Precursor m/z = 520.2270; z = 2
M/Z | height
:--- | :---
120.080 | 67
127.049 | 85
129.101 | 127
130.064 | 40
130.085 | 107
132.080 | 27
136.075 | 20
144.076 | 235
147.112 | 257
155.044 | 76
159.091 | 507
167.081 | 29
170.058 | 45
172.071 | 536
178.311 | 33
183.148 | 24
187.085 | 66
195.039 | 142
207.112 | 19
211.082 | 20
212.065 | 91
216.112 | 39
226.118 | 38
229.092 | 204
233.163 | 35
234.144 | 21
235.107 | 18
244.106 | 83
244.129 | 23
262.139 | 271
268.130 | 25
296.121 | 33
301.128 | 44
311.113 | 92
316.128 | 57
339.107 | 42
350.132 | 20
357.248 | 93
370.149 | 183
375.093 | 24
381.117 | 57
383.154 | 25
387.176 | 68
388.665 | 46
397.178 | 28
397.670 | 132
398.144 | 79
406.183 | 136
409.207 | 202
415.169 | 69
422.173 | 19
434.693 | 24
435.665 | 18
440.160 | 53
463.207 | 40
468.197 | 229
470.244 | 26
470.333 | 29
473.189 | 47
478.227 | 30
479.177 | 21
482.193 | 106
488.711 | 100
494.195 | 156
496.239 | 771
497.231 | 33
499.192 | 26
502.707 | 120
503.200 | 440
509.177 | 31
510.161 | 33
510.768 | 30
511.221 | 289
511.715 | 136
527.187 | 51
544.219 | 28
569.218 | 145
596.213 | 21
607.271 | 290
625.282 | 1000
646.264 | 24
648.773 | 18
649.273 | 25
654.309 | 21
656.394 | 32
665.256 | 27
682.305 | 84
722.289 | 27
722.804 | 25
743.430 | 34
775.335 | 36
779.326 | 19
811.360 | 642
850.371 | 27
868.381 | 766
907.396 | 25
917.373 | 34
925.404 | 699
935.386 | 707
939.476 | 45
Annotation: y(1) = 147.112 | y(2) = 262.139 | y(3) = 409.207 | y(4) = 496.239 | y(5) = 625.282 | y(6) = 811.360 | y(6)^2 = 406.183 | y(7) = 868.381 | y(7)^2 = 434.693 | y(8) = 925.404 | y(8)^2 = 463.207 | b(2) = 172.071 | b(3) = 229.092 | b(4) = 415.169 | b(5) = 544.219 | y(1)-H2O = 129.101 | y(1)-NH3 = 130.085 | y(2)-H2O = 244.129 | y(4)-H2O = 478.227 | y(5)-H2O = 607.271 | y(6)-H2O^2 = 397.178 | y(6)-NH3^2 = 397.670 | y(7)-H2O = 850.371 | y(8)-H2O = 907.396 | b(2)-NH3 = 155.044 | b(3)-H2O = 211.082 | b(3)-NH3 = 212.065 | b(4)-NH3 = 398.144 | b(5)-NH3 = 527.187 | a(2) = 144.076 | a(4) = 387.176 | parent-H2O^2 = 511.221 | parent-NH3^2 = 511.715 | internal SF-CO = 207.112 | internal GW-CO = 216.112 | internal SF = 235.107 | internal GW = 244.106 | internal GGW = 301.128 | internal WE = 316.128 | internal SFD = 350.132 | internal ESFD = 479.177 | Imm-F = 120.080 | Imm-W = 159.091
Peptide: NGGWESFDK [very high]
Modified residues: none
Molecular formula: C46H62N12O16
Backbone bonds with an ion: 8 of 8
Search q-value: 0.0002
Precursor neutral mass: 1038.439 Da
Residues the ladder does not order: none

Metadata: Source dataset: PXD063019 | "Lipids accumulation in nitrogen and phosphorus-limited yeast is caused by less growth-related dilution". The study covers Yarrowia lipolytica and Rhodotorula toruloides. Conditions of this sample: strain: IFO0880; material: cells; method: label-free data-dependent acquisition, Orbitrap Fusion Lumos. Protease: trypsin. Fragmentation by HCD.